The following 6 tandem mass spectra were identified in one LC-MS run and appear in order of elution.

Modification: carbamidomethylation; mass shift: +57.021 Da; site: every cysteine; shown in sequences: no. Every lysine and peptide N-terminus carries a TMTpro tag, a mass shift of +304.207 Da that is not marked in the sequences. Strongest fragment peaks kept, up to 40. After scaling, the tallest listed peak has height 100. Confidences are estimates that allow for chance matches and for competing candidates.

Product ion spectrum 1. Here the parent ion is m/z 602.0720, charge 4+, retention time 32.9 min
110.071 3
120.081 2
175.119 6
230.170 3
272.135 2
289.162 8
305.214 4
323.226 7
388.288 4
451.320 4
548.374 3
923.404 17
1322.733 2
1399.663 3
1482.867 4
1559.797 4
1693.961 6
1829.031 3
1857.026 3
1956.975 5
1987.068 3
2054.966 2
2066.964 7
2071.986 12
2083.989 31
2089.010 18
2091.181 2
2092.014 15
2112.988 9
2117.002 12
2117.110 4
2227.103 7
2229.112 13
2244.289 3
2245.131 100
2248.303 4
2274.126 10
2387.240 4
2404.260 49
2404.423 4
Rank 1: RQQEGFKPNYMENR (0.90)
Modified residues: only the fixed ones
Precursor neutral mass: 2404.259 Da
Matched peaks: Imm-F 120.08, y1 175.12, y2-NH3 272.14, y2 289.16, cleaved tag 305.21, y7 923.40, b7 1482.87, y10 1559.80, b9 1693.96, a10 1829.03, b10 1857.03, b12 2117.11

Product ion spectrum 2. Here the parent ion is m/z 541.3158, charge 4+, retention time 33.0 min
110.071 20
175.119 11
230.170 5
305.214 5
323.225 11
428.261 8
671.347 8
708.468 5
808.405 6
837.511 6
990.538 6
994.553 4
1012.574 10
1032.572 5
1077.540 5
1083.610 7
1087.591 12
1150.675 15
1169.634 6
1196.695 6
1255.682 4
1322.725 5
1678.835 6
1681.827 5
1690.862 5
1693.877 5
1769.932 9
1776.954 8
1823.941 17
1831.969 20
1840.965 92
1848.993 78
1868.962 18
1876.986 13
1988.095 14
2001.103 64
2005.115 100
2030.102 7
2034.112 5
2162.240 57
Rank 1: CKDALEETKR (0.90)
Modified residues: only the fixed ones
Precursor neutral mass: 2161.234 Da
Matched peaks: y1 175.12, cleaved tag 305.21, y3 708.47, y4 837.51, b3 1012.57, b4 1083.61, y7 1150.68, b5 1196.70, prec 2162.24

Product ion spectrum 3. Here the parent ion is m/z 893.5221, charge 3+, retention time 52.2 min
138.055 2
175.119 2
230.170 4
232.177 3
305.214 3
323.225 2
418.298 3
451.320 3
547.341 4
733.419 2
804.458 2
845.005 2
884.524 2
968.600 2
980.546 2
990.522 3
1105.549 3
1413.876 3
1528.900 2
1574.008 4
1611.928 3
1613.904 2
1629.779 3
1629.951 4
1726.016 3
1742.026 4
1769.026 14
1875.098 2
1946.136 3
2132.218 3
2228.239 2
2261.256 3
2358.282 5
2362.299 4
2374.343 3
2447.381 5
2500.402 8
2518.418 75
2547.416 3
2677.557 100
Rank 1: LEWAADDEEKKK (0.90)
Modified residues: only the fixed ones
Precursor neutral mass: 2677.544 Da
Matched peaks: cleaved tag 305.21, b1 418.30, y1 451.32, b2 547.34, b3 733.42, b4 804.46, b6 990.52, b7 1105.55, y5 1574.01, y8 1875.10, y9 1946.14, y10 2132.22, b11 2228.24, y11 2261.26

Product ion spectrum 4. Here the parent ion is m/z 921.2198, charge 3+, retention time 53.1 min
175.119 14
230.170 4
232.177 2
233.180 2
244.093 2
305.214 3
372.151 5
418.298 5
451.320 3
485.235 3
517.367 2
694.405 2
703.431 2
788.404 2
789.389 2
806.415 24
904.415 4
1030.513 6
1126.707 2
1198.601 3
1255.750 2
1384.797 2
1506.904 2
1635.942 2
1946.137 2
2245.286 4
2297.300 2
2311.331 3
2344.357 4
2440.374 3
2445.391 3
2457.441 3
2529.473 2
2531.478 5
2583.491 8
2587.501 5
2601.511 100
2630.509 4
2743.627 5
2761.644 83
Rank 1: LVGEIKEEEKNEK (0.90)
Modified residues: only the fixed ones
Precursor neutral mass: 2760.638 Da
Matched peaks: cleaved tag 305.21, b1 418.30, y1 451.32, b2 517.37, y3 694.41, b4 703.43, y4 1126.71, y5 1255.75, y6 1384.80, b8 1506.90, b9 1635.94, y8 1946.14, y11 2245.29, b12 2311.33, y12 2344.36, prec 2761.64

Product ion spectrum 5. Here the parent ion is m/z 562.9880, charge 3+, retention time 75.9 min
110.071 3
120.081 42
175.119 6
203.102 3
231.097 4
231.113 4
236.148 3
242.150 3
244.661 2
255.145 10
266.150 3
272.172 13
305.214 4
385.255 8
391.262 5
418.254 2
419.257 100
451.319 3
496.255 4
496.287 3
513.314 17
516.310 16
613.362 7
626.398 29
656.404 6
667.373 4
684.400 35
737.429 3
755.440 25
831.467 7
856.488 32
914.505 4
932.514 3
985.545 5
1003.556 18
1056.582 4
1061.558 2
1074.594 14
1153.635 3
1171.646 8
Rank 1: NPPAFTELQLPR (0.99)
Modified residues: only the fixed ones
Precursor neutral mass: 1685.942 Da
Matched peaks: Imm-F 120.08, y1 175.12, internal TE-CO 203.10, internal TE 231.10, internal LQ 242.15, y2-NH3 255.15, internal PPA 266.15, y2 272.17, cleaved tag 305.21, y3 385.26, a1 391.26, b1 419.26, y4-NH3 496.29, y4 513.31, b2 516.31, b3 613.36, y5 626.40, a4 656.40, b4-NH3 667.37, b4 684.40, y6-H2O 737.43, y6 755.44, b5 831.47, y7 856.49, b6-H2O 914.51, b6 932.51, y8-H2O 985.55, y8 1003.56, y9-H2O 1056.58, b7 1061.56, y9 1074.59, y10-H2O 1153.64, y10 1171.65

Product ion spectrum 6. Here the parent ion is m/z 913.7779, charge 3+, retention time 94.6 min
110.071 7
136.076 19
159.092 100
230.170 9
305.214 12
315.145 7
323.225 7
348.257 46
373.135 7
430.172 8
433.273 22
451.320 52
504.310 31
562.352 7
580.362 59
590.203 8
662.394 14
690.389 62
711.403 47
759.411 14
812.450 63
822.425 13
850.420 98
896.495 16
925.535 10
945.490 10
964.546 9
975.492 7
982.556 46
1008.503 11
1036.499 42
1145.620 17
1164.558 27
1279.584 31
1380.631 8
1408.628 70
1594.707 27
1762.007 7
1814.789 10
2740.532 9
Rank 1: QAWCWQDEWYGLTMEK (0.99)
Modified residues: only the fixed ones
Precursor neutral mass: 2738.312 Da
Matched peaks: Imm-Y 136.08, Imm-W 159.09, cleaved tag 305.21, internal WQ 315.15, internal QDE 373.14, internal WQD 430.17, b1 433.27, y1 451.32, b2 504.31, y2-H2O 562.35, y2 580.36, internal CWQD 590.20, a3 662.39, b3 690.39, y3 711.40, y4 812.45, a4 822.43, b4 850.42, y5 925.54, y6-H2O 964.55, y6 982.56, a5 1008.50, b5 1036.50, y7 1145.62, b6 1164.56, b7 1279.58, a8 1380.63, b8 1408.63, b9 1594.71, b11 1814.79

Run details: The biological material was derived from Rattus norvegicus. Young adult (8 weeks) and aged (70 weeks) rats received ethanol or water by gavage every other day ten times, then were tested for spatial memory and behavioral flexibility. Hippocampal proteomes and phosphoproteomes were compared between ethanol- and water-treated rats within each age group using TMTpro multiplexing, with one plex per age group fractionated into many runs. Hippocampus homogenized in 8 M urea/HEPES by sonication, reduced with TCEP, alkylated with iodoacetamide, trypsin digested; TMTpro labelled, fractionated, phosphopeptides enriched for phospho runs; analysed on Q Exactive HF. Sample details: material: hippocampus; time: aged (70 weeks old at start); tmt mix: ethanol gavage and water gavage rats; fraction: 17. Digestion: trypsin. The experiment used Q Exactive HF as its mass spectrometer.